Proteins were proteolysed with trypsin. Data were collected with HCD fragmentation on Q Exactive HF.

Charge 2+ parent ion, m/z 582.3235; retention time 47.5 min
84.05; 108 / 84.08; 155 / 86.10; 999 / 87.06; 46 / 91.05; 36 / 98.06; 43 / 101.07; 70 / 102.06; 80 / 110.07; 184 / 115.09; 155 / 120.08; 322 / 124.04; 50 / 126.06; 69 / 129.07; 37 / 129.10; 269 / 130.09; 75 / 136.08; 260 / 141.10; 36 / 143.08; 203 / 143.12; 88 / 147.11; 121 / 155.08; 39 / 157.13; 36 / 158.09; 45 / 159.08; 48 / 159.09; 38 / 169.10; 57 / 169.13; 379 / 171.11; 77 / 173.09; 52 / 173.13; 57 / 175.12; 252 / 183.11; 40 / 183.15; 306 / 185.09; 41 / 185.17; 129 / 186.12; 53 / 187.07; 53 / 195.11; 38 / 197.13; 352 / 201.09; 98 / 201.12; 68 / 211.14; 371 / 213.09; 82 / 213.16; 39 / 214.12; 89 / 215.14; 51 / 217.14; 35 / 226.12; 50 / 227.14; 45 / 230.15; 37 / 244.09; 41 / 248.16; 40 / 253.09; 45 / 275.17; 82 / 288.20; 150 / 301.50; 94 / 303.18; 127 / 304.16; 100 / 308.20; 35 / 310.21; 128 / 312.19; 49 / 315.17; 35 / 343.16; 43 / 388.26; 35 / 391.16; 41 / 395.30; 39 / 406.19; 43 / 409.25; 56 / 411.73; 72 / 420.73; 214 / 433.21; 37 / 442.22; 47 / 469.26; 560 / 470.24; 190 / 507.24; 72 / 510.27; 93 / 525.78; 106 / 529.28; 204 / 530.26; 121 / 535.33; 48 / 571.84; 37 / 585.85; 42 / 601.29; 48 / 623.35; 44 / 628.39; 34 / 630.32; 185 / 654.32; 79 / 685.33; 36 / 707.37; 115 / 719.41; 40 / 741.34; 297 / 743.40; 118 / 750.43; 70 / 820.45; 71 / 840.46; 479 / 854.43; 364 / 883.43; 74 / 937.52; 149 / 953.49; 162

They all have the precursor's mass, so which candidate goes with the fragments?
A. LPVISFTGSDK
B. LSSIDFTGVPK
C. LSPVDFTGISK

Chosen: A (LPVISFTGSDK). Matched b and y ions per candidate: 10 for A, 3 for B and 3 for C.

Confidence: 90%
Peak assignments: K-NH3 immonium (84.08) | L/I immonium (86.10) | F immonium (120.08) | y_1-H2O (129.10) | y_1-NH3 (130.09) | y_1 (147.11) | a_2 (183.15) | b_2 (211.14) | b_3 (310.21) | y_4 (406.19) | y_5 (507.24) | y_10(2+) (525.78) | y_6 (654.32) | y_7 (741.34) | y_8 (854.43) | y_9 (953.49)